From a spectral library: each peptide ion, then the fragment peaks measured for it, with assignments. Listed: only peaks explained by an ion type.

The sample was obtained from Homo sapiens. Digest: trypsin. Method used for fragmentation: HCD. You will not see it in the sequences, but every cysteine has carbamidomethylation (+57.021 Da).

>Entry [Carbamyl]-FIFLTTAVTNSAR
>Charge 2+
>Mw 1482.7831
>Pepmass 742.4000
m/z	intensity	assignment
120.081	16	F immonium
163.087	12	a1
175.119	5	y1
191.081	44	b1
201.123	2	internal VT
233.164	9	internal IF-CO
261.160	12	internal IF
276.169	4	a2
304.165	86	b2
344.198	3	internal FLT-H2O
362.206	2	internal FLT
447.232	8	y4
451.234	48	b3
531.249	3	y5-NH3
548.280	29	y5
564.316	19	b4
647.347	40	y6
665.367	5	b5
718.381	43	y7
748.404	4	b6-H2O
819.431	56	y8
920.479	100	y9
1016.539	3	y10-NH3
1033.566	44	y10
1162.611	5	y11-H2O
1180.633	36	y11
Probability: 0.99